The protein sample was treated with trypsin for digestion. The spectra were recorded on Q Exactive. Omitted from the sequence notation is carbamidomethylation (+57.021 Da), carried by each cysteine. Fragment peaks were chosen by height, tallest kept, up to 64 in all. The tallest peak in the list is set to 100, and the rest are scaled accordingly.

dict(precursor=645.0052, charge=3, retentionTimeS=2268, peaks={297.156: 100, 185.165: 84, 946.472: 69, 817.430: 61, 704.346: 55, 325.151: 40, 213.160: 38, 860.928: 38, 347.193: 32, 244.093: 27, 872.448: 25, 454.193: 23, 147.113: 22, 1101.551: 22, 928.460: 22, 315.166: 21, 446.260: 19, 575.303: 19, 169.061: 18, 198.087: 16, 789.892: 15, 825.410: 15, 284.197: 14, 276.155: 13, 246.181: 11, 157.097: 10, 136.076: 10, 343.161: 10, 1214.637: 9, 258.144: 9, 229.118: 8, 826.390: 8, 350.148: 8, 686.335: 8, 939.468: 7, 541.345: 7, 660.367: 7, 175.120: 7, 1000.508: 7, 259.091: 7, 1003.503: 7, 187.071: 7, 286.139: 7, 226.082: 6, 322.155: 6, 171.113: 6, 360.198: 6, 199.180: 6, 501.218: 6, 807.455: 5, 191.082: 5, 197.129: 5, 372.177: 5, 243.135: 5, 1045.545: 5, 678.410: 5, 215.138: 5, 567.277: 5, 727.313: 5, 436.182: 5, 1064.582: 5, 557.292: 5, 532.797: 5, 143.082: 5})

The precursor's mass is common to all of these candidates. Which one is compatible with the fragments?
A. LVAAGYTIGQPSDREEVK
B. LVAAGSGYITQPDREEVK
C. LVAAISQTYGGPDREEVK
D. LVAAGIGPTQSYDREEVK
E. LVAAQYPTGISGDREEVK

Best fit: B
Totals of matched b and y ions: 8 for A, 12 for B, 9 for C, 8 for D and 8 for E.

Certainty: almost certain
Ions assigned: 136.076 imm. Y | 147.113 y1 | 185.165 a2 | 213.160 b2 | 246.181 y2 | 284.197 b3 | 660.367 y5 | 789.892 y14++ | 825.410 y15++ | 860.928 y16++ | 872.448 y7 | 1000.508 y8 | 1101.551 y9 | 1214.637 y10
Probable second peptide in the scan: EGGVEIEEVAEK [z=2] - 187.071 b2 | 244.093 b3 | 276.155 y2 | 343.161 b4 | 347.193 y3 | 446.260 y4 | 575.303 y5 | 704.346 y6 | 817.430 y7 | 946.472 y8 | 1045.545 y9